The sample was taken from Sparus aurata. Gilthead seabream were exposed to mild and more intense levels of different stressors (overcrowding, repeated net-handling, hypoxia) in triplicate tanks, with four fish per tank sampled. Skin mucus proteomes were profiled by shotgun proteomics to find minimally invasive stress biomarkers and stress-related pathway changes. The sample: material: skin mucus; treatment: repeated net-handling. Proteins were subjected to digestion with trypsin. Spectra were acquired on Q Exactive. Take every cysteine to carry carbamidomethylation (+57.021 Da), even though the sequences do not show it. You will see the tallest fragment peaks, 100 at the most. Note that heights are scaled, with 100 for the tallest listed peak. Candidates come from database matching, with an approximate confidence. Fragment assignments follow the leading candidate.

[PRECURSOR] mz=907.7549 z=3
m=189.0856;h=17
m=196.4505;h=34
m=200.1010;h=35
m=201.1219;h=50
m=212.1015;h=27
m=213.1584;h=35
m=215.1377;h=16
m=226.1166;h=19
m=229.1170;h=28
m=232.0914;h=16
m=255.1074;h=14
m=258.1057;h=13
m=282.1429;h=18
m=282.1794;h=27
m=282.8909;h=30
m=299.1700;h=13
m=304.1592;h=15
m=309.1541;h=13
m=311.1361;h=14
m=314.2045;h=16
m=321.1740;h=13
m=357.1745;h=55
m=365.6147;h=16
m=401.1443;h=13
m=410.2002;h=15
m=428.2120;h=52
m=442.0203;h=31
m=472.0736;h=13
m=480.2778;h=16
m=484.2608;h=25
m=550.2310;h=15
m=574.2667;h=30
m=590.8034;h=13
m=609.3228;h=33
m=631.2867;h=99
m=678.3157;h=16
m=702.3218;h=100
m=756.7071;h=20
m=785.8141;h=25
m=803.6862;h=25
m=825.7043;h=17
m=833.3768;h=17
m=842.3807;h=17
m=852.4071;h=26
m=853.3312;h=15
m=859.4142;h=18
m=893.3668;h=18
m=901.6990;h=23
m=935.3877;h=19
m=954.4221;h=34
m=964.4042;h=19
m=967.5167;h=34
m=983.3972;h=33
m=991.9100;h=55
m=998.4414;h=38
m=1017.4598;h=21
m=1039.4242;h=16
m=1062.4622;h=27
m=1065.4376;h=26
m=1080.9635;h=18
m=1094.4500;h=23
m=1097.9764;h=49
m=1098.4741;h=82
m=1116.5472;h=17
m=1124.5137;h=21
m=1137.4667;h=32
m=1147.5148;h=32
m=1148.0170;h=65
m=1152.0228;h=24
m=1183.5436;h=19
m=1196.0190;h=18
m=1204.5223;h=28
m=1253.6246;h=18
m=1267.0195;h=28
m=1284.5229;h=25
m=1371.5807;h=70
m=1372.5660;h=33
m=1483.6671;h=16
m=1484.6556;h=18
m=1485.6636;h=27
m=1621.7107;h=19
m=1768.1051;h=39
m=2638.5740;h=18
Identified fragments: {"304.16": "y(2) +ER", "1124.51": "y(9)", "1371.58": "y(11) +SC", "1484.66": "y(12) +L", "1621.71": "y(13) +H", "954.42": "y(16)²⁺ +GTQ", "1062.46": "y(18)²⁺ +ES", "1097.98": "y(19)²⁺ +A", "1147.51": "y(20)²⁺ +V", "229.12": "b(2) +VE", "357.17": "b(3) +Q", "428.21": "b(4) +A", "410.20": "b(4)-H2O", "201.12": "a(2)", "299.17": "internal QAV", "1098.47": "y(19)²⁺ iso1", "1148.02": "y(20)²⁺ iso1", "1485.66": "y(12) iso1"}
Peptide matches:
#1 VEQAVAESGTQHLSCSLYQEAEER: 90%
Modified residues: only the fixed ones
Elemental formula: C112H177N33O44S
Monoisotopic mass: 2720.2348 Da
Explained intensity: 29%
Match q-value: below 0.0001
Species: Sparus aurata
Stretches of unproven order: V1-E2, E7-S8, G9-Q11, S14-C15, S16-E22, E23-R24